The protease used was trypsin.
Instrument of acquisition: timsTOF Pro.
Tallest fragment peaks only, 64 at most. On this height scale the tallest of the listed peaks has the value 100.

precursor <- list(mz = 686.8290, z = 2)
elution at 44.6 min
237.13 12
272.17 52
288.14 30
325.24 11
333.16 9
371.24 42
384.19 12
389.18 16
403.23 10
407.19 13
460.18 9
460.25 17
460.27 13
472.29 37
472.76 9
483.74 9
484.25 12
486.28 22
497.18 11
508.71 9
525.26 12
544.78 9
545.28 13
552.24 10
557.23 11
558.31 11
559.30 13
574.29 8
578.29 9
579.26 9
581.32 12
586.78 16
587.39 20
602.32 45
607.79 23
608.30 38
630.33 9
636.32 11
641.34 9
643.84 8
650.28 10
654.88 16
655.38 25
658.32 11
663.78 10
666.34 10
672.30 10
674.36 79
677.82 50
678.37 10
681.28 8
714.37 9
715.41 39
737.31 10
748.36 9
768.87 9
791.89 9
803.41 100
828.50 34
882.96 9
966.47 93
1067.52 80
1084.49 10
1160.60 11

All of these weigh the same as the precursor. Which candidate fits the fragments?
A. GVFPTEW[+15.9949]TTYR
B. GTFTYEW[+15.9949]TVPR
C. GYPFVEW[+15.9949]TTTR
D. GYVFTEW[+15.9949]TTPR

Answer: B

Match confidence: strong, 90%
Fragment matches: {"y2": 272.17, "y3": 371.24, "y4": 472.29, "y5": 674.36, "y6": 803.41, "y7": 966.47, "y7^2": 483.74, "y8": 1067.52, "y9^2": 607.79, "y10^2": 658.32, "b4": 407.19, "y8-18^2": 525.26, "b4-18": 389.18, "b5-18": 552.24, "b6-18": 681.28, "precursor-18^2": 677.82}